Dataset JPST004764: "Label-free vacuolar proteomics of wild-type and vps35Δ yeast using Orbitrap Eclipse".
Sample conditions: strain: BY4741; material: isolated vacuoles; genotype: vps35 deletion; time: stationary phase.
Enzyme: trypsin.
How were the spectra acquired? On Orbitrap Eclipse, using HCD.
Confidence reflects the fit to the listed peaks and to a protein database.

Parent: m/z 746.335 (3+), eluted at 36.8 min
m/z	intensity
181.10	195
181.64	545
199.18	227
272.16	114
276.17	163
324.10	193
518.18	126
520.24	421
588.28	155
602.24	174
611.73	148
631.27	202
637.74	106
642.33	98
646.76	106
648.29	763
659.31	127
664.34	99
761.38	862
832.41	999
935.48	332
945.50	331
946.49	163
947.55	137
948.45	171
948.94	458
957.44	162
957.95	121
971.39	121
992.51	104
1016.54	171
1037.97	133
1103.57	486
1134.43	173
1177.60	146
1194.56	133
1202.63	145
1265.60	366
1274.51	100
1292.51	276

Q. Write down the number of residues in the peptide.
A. 19 residues.

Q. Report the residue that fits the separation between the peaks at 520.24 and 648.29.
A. With a residue mass of 128.06, glutamine (Q) matches the gap of 128.05.

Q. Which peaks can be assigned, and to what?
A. 272.16 is internal SAL, 276.17 is y2, 324.10 is b2, 518.18 is b8++, 520.24 is y4, 602.24 is b10-H2O++, 631.27 is y5-NH3, 637.74 is b11-H2O++, 646.76 is b11++, 648.29 is y5, 761.38 is y6, 832.41 is y7, 945.50 is y8, 948.45 is y17-H2O++, 948.94 is y17-NH3++, 1016.54 is y9, 1103.57 is y10, 1134.43 is b9, 1202.63 is y11, 1292.51 is b11

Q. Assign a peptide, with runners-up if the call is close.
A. YC[Carbamidomethyl]QEMGHEVSALALQDETR
Probability: 99%

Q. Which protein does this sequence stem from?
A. SIR4-interacting protein SIF2 (SIF2, P38262), residues 15 to 33.

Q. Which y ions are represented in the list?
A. y2, y4, y5, y6, y7, y8, y9, y10 and y11.

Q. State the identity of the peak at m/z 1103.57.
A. The peak at m/z 1103.57 is y10: the last 10 residues (SALALQDETR), charge 1+.